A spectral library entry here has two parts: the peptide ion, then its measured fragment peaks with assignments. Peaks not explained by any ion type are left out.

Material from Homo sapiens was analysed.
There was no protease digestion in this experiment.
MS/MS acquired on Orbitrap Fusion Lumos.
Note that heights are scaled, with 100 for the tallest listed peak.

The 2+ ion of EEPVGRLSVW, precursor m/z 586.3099
159.091 2 imm W
169.133 4 PV-28 internal
197.128 1 PV internal
205.097 10 y1
231.097 7 a2
241.081 4 b2-18
259.092 5 b2
304.164 2 y2
717.403 16 y6
816.470 7 y7
850.441 5 b8-18
913.524 100 y8
939.524 2 a9
949.508 12 b9-18
967.518 6 b9
Posterior probability: 99%

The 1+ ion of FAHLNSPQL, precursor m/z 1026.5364
110.071 25 imm H
209.103 5 AH internal
223.155 6 HL-28 internal
226.118 9 PQ internal
242.150 1 y2-18
251.149 14 HL internal
322.187 2 AHL internal
328.176 2 a3
356.171 100 b3
357.212 17 y3
365.192 6 HLN internal
426.234 2 y4-18
441.260 17 a4
444.245 6 y4
452.226 10 HLNS internal
469.255 26 b4
555.301 5 a5
566.272 2 b5-17
583.297 20 b5
642.335 10 a6
652.318 11 b6-18
653.303 3 b6-17
670.329 23 b6
791.402 2 y7-17
808.431 8 y7
1009.504 3 prec-17
Posterior probability: 99%

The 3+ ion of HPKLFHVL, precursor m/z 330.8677
110.071 100 imm H
120.081 4 imm F
132.102 14 y1
209.139 4 HV-28 internal
226.155 5 PK internal
231.170 6 y2
235.118 21 b2
237.134 5 HV internal
238.652 2 b4(2+)
257.139 4 FH-28 internal
285.134 23 FH internal
339.238 3 PKL internal
345.202 6 b3-18
363.214 2 b3
368.228 4 y3
384.202 8 FHV internal
398.217 13 LFH internal
486.306 2 PKLF internal
497.284 3 y4-18
515.298 4 y4
526.313 16 KLFH internal
595.370 23 a5
605.355 4 b5-18
623.366 67 b5
628.378 2 y5
722.433 9 PKLFHV internal
742.412 21 b6-18
756.475 3 y6
760.422 27 b6
Posterior probability: 99%

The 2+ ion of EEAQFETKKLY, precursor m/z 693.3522
182.081 3 y1
200.103 4 AQ internal
230.149 2 TK internal
231.097 4 a2
241.081 4 b2-18
259.092 6 b2
295.165 6 y2
312.118 5 b3-18
329.145 4 EAQ internal
330.128 2 b3
358.244 2 TKK internal
423.259 5 y3
440.176 5 b4-18
458.186 2 b4
471.328 2 TKKL internal
487.287 1 ETKK internal
546.270 1 b9(2+)
551.353 2 y4
587.245 3 b5-18
605.255 1 b5
652.402 5 y5
716.288 1 b6-18
734.298 1 b6
763.432 2 y6-18
781.444 7 y6
817.336 2 b7-18
835.346 1 b7
910.502 1 y7-18
911.504 1 y7-18 M+1
928.513 20 y7
963.437 1 b8
1038.563 4 y8-18
1039.547 5 y8-17
1056.575 8 y8
1073.523 5 b9-18
1091.536 9 b9
1127.607 26 y9
1176.624 8 a10
1186.613 18 b10-18
1204.613 22 b10
1238.639 2 y10-18
1256.647 4 y10
1385.691 100 prec
Posterior probability: 99%